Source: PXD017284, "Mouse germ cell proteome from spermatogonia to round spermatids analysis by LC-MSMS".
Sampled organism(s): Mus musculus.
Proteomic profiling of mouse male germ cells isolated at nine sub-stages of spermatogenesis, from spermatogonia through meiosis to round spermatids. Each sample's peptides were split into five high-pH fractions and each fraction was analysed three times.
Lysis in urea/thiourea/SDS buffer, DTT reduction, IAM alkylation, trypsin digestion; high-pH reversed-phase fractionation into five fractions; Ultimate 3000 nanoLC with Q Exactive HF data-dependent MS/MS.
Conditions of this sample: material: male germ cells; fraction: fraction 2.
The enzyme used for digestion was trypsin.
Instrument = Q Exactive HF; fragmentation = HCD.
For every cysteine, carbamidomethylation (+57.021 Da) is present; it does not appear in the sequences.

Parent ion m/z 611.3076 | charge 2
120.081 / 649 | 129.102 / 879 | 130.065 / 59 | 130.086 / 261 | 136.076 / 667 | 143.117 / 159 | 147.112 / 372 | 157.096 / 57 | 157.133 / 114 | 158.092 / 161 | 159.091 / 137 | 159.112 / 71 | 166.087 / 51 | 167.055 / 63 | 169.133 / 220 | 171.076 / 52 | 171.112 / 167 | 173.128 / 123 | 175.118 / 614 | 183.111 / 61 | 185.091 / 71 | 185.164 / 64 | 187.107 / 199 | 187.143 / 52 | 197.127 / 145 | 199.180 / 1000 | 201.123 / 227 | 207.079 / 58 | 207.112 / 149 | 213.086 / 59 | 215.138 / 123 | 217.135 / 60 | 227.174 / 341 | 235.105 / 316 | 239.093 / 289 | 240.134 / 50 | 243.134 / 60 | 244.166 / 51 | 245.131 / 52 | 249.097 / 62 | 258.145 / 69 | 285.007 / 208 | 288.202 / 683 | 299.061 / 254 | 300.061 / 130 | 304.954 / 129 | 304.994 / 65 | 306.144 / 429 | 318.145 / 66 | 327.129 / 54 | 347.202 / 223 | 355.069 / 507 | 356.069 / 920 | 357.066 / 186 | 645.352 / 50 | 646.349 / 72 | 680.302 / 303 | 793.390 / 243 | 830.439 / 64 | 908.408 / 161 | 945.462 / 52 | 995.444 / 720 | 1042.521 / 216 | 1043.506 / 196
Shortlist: {"LLSDLSMDTAR": "99%"}
Mods: none
Chemical formula: C50H88N14O19S
Precursor error: -5.3 ppm
Cleavages seen: 6 of 10
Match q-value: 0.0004
From protein: Coiled-coil domain-containing protein 14 (Ccdc14, Q8K2J4)
Residues: 636-646
Species: Mus musculus
Precursor neutral mass: 1220.601 Da
Residues the ladder does not order: S6-D8, T9-A10
Matched peaks:
120.081 / 649 = ? | 129.102 / 879 = ? | 130.065 / 59 = ? | 130.086 / 261 = ? | 136.076 / 667 = ? | 143.117 / 159 = ? | 147.112 / 372 = ? | 157.096 / 57 = ? | 157.133 / 114 = ? | 158.092 / 161 = y1-NH3 | 159.091 / 137 = ? | 159.112 / 71 = ? | 166.087 / 51 = ? | 167.055 / 63 = ? | 169.133 / 220 = ? | 171.076 / 52 = ? | 171.112 / 167 = ? | 173.128 / 123 = ? | 175.118 / 614 = y1 | 183.111 / 61 = ? | 185.091 / 71 = ? | 185.164 / 64 = ? | 187.107 / 199 = ? | 187.143 / 52 = ? | 197.127 / 145 = ? | 199.180 / 1000 = a2 | 201.123 / 227 = ? | 207.079 / 58 = ? | 207.112 / 149 = ? | 213.086 / 59 = ? | 215.138 / 123 = ? | 217.135 / 60 = ? | 227.174 / 341 = b2 | 235.105 / 316 = ? | 239.093 / 289 = ? | 240.134 / 50 = ? | 243.134 / 60 = ? | 244.166 / 51 = ? | 245.131 / 52 = ? | 249.097 / 62 = ? | 258.145 / 69 = ? | 285.007 / 208 = ? | 288.202 / 683 = ? | 299.061 / 254 = ? | 300.061 / 130 = ? | 304.954 / 129 = ? | 304.994 / 65 = ? | 306.144 / 429 = ? | 318.145 / 66 = ? | 327.129 / 54 = ? | 347.202 / 223 = y3 | 355.069 / 507 = ? | 356.069 / 920 = ? | 357.066 / 186 = ? | 645.352 / 50 = ? | 646.349 / 72 = ? | 680.302 / 303 = y6 | 793.390 / 243 = y7 | 830.439 / 64 = ? | 908.408 / 161 = y8 | 945.462 / 52 = ? | 995.444 / 720 = y9 | 1042.521 / 216 = ? | 1043.506 / 196 = ?